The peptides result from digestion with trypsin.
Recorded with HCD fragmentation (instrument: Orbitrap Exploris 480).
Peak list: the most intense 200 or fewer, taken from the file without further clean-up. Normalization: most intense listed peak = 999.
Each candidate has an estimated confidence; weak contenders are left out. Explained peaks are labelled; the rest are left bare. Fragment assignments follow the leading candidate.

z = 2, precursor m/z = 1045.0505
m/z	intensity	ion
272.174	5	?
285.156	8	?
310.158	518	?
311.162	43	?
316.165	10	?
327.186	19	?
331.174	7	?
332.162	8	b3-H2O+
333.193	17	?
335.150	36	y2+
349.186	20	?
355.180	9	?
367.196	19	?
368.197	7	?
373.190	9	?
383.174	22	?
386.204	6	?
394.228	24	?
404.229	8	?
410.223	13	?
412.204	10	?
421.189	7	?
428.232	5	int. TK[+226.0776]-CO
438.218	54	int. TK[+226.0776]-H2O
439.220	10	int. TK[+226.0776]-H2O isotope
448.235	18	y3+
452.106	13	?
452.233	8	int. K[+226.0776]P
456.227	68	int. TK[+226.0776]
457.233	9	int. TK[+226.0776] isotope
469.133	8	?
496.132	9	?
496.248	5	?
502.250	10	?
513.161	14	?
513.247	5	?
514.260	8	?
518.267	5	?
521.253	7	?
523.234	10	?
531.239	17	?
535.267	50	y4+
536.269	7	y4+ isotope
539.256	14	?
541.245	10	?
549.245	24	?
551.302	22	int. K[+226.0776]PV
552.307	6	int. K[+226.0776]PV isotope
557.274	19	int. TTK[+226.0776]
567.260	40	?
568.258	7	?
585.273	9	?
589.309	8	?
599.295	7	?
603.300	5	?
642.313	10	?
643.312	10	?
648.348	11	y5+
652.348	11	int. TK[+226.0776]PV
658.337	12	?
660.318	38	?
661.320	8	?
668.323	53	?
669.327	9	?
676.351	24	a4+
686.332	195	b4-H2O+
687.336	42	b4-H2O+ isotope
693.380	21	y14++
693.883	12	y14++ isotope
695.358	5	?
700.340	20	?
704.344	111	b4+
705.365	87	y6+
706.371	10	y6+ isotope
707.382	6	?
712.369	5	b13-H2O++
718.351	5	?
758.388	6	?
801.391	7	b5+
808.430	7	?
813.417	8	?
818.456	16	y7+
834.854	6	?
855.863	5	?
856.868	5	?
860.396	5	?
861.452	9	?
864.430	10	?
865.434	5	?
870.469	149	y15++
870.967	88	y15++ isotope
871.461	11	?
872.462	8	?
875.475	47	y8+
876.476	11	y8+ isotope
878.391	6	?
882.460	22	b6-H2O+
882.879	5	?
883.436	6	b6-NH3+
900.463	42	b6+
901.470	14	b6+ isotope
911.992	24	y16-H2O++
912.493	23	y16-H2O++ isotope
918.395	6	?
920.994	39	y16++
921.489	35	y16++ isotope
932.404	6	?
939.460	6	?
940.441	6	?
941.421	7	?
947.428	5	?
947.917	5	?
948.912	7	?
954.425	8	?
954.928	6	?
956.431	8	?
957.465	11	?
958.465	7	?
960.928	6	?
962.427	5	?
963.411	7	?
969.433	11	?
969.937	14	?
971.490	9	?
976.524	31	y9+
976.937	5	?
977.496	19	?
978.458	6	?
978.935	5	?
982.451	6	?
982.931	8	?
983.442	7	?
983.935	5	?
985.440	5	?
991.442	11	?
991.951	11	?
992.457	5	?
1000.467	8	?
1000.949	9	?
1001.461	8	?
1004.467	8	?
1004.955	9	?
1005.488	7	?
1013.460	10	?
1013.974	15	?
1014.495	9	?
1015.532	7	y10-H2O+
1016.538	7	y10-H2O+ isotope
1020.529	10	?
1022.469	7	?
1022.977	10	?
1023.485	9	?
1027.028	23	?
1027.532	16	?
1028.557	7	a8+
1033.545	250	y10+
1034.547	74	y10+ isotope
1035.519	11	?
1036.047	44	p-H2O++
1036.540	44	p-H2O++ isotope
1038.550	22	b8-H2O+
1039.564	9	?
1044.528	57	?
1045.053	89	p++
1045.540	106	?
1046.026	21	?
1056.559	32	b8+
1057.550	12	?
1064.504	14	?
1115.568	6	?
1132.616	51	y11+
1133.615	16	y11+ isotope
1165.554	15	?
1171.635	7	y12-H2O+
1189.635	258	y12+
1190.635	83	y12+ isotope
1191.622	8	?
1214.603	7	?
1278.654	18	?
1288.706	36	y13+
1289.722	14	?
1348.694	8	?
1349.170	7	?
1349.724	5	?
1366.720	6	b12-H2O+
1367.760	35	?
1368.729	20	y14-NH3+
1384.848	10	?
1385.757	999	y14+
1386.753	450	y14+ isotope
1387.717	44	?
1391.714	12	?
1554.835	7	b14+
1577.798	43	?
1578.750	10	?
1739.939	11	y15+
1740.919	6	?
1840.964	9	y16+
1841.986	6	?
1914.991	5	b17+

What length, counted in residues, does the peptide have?
It has 18 residues.

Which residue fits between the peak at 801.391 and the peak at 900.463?
They sit 99.072 apart, and that matches valine (V) (residue mass 99.068).

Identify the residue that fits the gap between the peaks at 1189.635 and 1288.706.
Here the gap is 99.071, a match for valine (V) with its residue mass of 99.068.

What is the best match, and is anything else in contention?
{"FTTK[+226.0776]PVGVGTGLGLSIC[+57.0215]R": "very likely, 90%"}

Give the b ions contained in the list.
b4, b5, b6, b8, b14 and b17.

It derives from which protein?
histidine kinase (asgA476, Q50853), residues 336 to 353 (not unique: other genes encoding it, 2).

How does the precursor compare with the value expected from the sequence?
Using the theoretical m/z of 1045.0503, one obtains an error of +0.2 ppm.

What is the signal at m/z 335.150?
Peak at m/z 335.150, assigned y2+: the last 2 residues (CR), charge 1+.